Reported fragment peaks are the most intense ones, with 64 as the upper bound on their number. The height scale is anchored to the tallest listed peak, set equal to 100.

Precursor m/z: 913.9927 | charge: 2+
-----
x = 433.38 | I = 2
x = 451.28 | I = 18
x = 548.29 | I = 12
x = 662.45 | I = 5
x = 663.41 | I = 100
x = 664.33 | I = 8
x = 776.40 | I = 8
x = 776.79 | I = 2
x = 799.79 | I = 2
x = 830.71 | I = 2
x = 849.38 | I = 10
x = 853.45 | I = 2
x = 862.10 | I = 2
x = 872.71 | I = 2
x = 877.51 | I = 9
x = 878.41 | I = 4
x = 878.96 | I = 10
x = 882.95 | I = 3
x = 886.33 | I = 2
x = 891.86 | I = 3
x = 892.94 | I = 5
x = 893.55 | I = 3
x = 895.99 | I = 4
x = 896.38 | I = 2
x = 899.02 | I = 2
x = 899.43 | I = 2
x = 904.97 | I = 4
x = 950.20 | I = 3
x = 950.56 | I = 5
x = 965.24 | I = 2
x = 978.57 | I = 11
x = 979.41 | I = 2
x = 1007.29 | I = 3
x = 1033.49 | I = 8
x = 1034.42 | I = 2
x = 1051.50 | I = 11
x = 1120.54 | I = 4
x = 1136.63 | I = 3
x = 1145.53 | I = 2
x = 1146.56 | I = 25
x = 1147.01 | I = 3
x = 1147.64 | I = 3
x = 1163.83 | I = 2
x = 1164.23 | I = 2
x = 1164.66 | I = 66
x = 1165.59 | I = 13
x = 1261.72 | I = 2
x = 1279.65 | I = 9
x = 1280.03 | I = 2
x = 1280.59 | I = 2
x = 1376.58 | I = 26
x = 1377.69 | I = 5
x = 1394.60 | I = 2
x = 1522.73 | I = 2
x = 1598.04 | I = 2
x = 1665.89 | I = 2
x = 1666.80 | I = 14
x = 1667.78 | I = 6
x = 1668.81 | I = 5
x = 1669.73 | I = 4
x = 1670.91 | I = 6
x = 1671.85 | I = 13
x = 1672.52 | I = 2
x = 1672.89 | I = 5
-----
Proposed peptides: {"[TMTpro]-GADDWTTLPDK[TMTpro]": "99%"}
Mods: a TMTpro tag on the N-terminus and a TMTpro tag on K11 | Elemental formula: C69[13C]14H129N15[15N]4O26 | Explained intensity: 70% | Bonds covered: 7 of 10 | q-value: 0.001 | From protein: Zinc carboxypeptidase (KY5_1872c, A0A291Q522) | Species: Streptomyces formicae | Observed mass: 1825.971 Da | Cleavage: one end was not made by the enzyme | Order taken from the database: G1-D3, P9-D10
Peak labels:
663.41 → y3
1164.66 → y7
1376.58 → b10
1146.56 → b8-H2O
451.28 → y1
1165.59 → y7 M+1
548.29 → b3
1051.50 → b7
978.57 → y6
849.38 → b5
1279.65 → y8
877.51 → y5
776.40 → y4
664.33 → y3 M+1
1033.49 → b7-H2O
950.56 → b6
878.41 → y5 M+1
904.97 → precursor-H2O++
1136.63 → a8
1034.42 → b7-H2O M+1
979.41 → y6 M+1

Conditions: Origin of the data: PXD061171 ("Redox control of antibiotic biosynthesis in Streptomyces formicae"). The sample comes from Streptomyces formicae. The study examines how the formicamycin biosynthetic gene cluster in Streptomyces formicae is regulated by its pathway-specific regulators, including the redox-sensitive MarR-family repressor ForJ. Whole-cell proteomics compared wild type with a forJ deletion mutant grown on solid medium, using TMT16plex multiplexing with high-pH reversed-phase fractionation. Peptides were generated by digestion with trypsin. Setup: Orbitrap Eclipse, CID. Fragment m/z values are accurate only to about 0.5.